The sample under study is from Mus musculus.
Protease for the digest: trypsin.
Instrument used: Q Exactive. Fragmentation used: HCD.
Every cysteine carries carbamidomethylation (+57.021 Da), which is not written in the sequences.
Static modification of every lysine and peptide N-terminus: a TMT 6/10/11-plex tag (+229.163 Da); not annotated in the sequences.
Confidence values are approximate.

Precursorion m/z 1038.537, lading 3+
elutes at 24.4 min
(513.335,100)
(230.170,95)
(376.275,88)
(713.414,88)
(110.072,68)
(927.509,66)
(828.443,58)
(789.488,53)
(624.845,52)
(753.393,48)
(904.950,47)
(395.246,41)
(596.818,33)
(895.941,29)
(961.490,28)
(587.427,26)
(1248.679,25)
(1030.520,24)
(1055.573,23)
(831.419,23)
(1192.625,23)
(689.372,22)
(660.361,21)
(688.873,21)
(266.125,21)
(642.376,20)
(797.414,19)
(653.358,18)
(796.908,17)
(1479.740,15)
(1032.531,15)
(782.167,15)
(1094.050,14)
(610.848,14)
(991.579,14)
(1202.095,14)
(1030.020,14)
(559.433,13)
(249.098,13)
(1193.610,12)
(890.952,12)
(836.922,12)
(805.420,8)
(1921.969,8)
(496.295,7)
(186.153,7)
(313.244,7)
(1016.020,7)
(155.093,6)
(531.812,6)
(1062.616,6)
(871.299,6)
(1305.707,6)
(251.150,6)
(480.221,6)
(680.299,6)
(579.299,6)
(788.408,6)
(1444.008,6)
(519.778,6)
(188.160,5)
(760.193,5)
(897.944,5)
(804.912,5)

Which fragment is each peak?
110.072: immonium H | 230.170: cleaved tag | 251.150: LH internal | 266.125: HQ internal | 376.275: y1 | 395.246: b3 2+ | 480.221: HQVD internal | 496.295: b5 2+ | 513.335: y2 | 519.778: y7-NH3 2+ | 531.812: b6 2+ | 559.433: a1 | 587.427: b1 | 596.818: y8 2+ | 624.845: b8 2+ | 642.376: y3 | 653.358: y9 2+ | 660.361: b9 2+ | 688.873: b10 2+ | 689.372: b10 2+ M+1 | 713.414: y4 | 753.393: b11 2+ | 789.488: b3 | 796.908: b12 2+ | 797.414: b12 2+ M+1 | 804.912: y12 2+ | 805.420: y12 2+ M+1 | 828.443: y5 | 831.419: b13-H2O 2+ | 895.941: b14-H2O 2+ | 897.944: y14 2+ | 904.950: b14 2+ | 927.509: y6 | 961.490: b15 2+ | 991.579: b5 | 1030.020: b16 2+ | 1030.520: b16 2+ M+1 | 1032.531: parent-H2O 3+ | 1055.573: y7 | 1062.616: b6 | 1094.050: b17 2+ | 1192.625: y8 | 1248.679: b8 | 1305.707: y9 | 1921.969: b15

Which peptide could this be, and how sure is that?
KSDTTAGEAGESSELHQVDAEHK
Probability: 0.99

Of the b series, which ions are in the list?
b1, b3, b5, b6, b8, b9, b10, b11, b12, b14, b15, b16 and b17.

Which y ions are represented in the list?
y1, y2, y3, y4, y5, y6, y7, y8, y9, y12 and y14.

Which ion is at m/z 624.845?
For m/z 624.845, the assignment is b8 2+: the first 8 residues (KSDTTAGE), charge 2+.